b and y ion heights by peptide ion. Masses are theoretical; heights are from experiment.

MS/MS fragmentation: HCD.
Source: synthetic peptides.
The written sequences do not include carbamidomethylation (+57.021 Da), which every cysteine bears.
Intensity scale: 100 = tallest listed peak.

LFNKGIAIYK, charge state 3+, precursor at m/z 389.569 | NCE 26
147.11:27 <y1>
212.13:5 <y3++>
247.65:12 <y4++>
252.15:7 <b4++>
261.16:23 <b2>
310.18:86 <y2>
396.75:14 <y7++>
423.26:33 <y3>
453.77:31 <y8++>
494.30:100 <y4>
503.30:6 <b4>
527.31:27 <y9++>
560.32:19 <b5>
607.38:5 <y5>
664.40:51 <y6>
673.40:8 <b6>
744.44:9 <b7>
792.50:9 <y7>

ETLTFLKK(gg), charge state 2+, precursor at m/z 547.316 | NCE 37
231.10:23 <b2>
261.16:49 <y1>
389.25:100 <y2>
445.23:2 <b4>
502.33:52 <y3>
649.40:47 <y4>
750.45:52 <y5>
863.53:16 <y6>

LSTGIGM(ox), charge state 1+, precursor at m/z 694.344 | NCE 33
166.05:25 <y1>
201.12:8 <b2>
223.07:100 <y2>
336.16:35 <y3>
359.19:86 <b4>
393.18:36 <y4>
472.28:45 <b5>
494.23:72 <y5>
529.30:10 <b6>
581.26:23 <y6>

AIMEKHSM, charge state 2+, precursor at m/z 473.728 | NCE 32
150.06:14 <y1>
185.13:48 <b2>
237.09:22 <y2>
316.15:2 <y5++>
316.17:2 <b3>
355.69:3 <b6++>
374.15:92 <y3>
381.67:37 <y6++>
399.20:4 <b7++>
438.21:17 <y7++>
445.21:2 <b4>
502.24:32 <y4>
573.31:1 <b5>
631.29:47 <y5>
762.33:100 <y6>
797.40:2 <b7>
875.41:3 <y7>

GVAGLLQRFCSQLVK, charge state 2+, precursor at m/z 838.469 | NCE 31
147.11:100 <y1>
157.10:18 <b2>
228.13:45 <b3>
246.18:47 <y2>
285.16:19 <b4>
359.27:17 <y3>
398.24:22 <b5>
583.31:15 <y9++>
595.31:10 <b11++>
659.34:37 <b12++>
715.88:24 <b13++>
724.91:43 <y12++>
734.39:13 <y6>
760.42:32 <y13++>
795.48:27 <b8>
809.96:11 <y14++>
942.55:12 <b9>
1037.56:12 <y8>
1102.58:13 <b10>
1165.61:21 <y9>
1189.61:26 <b11>
1278.70:22 <y10>
1317.67:40 <b12>
1430.76:52 <b13>
1529.83:30 <b14>

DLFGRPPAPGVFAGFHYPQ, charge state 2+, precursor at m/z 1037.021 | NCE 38
147.08:35 <y1>
229.12:13 <b2>
244.13:100 <y2>
376.19:5 <b3>
407.19:15 <y3>
433.21:2 <b4>
504.77:4 <b10++>
544.25:2 <y4>
554.30:14 <b11++>
589.31:35 <b5>
627.84:7 <b12++>
663.35:9 <b13++>
686.36:2 <b6>
691.86:8 <b14++>
765.40:2 <b15++>
833.93:5 <b16++>
854.45:28 <b8>
1008.53:14 <b10>
1107.59:23 <b11>
1254.66:5 <b12>
1325.70:5 <b13>
1382.72:21 <b14>
1529.79:12 <b15>

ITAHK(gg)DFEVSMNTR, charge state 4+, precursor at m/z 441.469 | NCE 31
175.12:15 <y1>
215.14:14 <b2>
276.17:17 <y2>
304.64:3 <y5++>
390.21:100 <y3>
390.70:2 <b6++>
423.24:6 <b4>
464.24:4 <b7++>
521.25:54 <y4>
528.76:12 <b8++>
578.29:4 <b9++>
608.28:67 <y5>
621.81:3 <b10++>
687.33:2 <b11++>
707.35:8 <y6>
739.35:3 <y11++>
780.40:4 <b6>
1056.51:8 <b8>

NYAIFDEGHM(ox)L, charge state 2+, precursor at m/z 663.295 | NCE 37
278.11:100 <b2>
349.15:91 <b3>
416.20:20 <y3>
473.22:15 <y4>
602.26:9 <y5>
717.29:16 <y6>
864.36:24 <y7>
977.44:11 <y8>
1048.48:9 <y9>